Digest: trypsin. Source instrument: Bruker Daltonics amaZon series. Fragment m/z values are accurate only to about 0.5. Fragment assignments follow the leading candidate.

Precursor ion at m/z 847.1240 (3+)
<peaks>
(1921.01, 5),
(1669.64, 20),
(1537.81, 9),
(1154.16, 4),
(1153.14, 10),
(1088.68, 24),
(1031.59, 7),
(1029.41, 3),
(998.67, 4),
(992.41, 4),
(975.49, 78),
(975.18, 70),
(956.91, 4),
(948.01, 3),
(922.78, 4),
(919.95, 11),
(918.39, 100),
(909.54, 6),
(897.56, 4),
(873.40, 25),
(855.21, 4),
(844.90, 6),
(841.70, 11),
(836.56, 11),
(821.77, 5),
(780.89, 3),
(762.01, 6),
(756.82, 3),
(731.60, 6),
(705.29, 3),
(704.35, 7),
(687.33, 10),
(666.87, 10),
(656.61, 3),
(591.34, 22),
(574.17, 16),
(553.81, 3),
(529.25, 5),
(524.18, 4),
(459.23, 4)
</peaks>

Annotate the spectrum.
* 524.18 = y_9(2+)
* 666.87 = y_12(2+) +DGI
* 731.60 = y_13(2+) +E
* 780.89 = y_14(2+) +V
* 844.90 = y_15(2+) +Q
* 918.39 = y_16(2+) +F
* 975.49 = y_17(2+) +I
* 1031.59 = y_18(2+) +I
* 1088.68 = y_19(2+) +N
* 1153.14 = y_20(2+) +E
* 591.34 = b_5
* 704.35 = b_6 +I
* 909.54 = y_16-H2O(2+)
* 574.17 = b_5-NH3
* 687.33 = b_6-NH3
* 705.29 = b_6 isotope

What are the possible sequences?
AYENIIFQVEDGIATITFNRPK [high, 99%]

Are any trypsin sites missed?
Missed cleavages: none.

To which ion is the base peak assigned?
At m/z 918.39: y_16(2+), corresponding to the last 16 residues (FQVEDGIATITFNRPK), charge 2+.